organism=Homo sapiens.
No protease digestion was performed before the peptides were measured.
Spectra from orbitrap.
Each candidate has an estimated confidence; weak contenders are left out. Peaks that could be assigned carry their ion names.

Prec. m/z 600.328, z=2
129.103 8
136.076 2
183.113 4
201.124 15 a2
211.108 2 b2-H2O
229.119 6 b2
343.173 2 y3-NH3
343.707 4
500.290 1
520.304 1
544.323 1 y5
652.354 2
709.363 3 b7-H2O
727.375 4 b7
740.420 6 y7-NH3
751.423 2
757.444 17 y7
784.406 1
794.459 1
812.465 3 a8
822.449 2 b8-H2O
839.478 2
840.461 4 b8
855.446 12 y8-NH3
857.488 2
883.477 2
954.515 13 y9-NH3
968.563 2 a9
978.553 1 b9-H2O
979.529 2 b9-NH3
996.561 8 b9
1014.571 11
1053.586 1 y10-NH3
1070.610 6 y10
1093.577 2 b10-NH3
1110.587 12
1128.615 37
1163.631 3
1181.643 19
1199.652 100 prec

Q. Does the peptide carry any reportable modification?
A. No, none to report.

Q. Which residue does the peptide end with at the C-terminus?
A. Alanine, A.

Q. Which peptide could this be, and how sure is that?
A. EVVDRGAIRNA - secure, 99%

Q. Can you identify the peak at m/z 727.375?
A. m/z 727.375 corresponds to b7, i.e. the first 7 residues (EVVDRGA), charge 1+.

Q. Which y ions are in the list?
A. y5, y7 and y10.

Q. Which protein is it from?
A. Cullin-3 (CUL3, Q13618), residues 176 to 186.

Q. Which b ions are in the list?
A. b2, b7, b8 and b9.